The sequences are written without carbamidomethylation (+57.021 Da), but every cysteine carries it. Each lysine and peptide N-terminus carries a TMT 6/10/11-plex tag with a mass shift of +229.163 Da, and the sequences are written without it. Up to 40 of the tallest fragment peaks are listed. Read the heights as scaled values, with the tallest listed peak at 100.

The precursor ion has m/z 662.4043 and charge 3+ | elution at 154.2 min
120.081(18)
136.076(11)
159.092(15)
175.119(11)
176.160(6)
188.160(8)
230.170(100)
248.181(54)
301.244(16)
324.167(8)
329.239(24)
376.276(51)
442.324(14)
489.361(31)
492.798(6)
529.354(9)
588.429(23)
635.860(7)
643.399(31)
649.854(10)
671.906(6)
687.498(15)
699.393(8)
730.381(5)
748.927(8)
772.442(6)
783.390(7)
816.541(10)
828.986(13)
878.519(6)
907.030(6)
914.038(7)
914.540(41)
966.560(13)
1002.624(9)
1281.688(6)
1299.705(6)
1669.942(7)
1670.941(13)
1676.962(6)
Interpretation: VLSNPSRWEVVLK 99%
Modifications: only the fixed ones
Formula: C86[13C]8H155N21[15N]2O23
Calculated monoisotopic mass: 1984.1875 Da
Precursor mass error: +1.8 ppm
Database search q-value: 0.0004
Source protein: C-Maf-inducing protein (CMIP, Q8IY22)
Protein's organism: Homo sapiens
Observed mass: 1984.191 Da
Order taken from the database: P5-R7
Peak identities:
120.081(18) <unknown>
136.076(11) <unknown>
159.092(15) <immonium W>
175.119(11) <unknown>
176.160(6) <unknown>
188.160(8) <unknown>
230.170(100) <cleaved tag>
248.181(54) <unknown>
301.244(16) <a1>
324.167(8) <unknown>
329.239(24) <b1>
376.276(51) <y1>
442.324(14) <b2>
489.361(31) <y2>
492.798(6) <unknown>
529.354(9) <b3>
588.429(23) <y3>
635.860(7) <unknown>
643.399(31) <b4>
649.854(10) <b9^2>
671.906(6) <y9^2>
687.498(15) <y4>
699.393(8) <b10^2>
730.381(5) <unknown>
748.927(8) <b11^2>
772.442(6) <y11^2>
783.390(7) <unknown>
816.541(10) <y5>
828.986(13) <y12^2>
878.519(6) <unknown>
907.030(6) <unknown>
914.038(7) <unknown>
914.540(41) <unknown>
966.560(13) <b7-17>
1002.624(9) <y6>
1281.688(6) <b9-17>
1299.705(6) <unknown>
1669.942(7) <unknown>
1670.941(13) <unknown>
1676.962(6) <unknown>

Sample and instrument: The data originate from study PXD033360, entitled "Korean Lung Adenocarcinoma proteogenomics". Source organism: Homo sapiens. Enzymatic digestion was performed using trypsin. For these measurements the instrument was Q Exactive and fragmentation was done by HCD.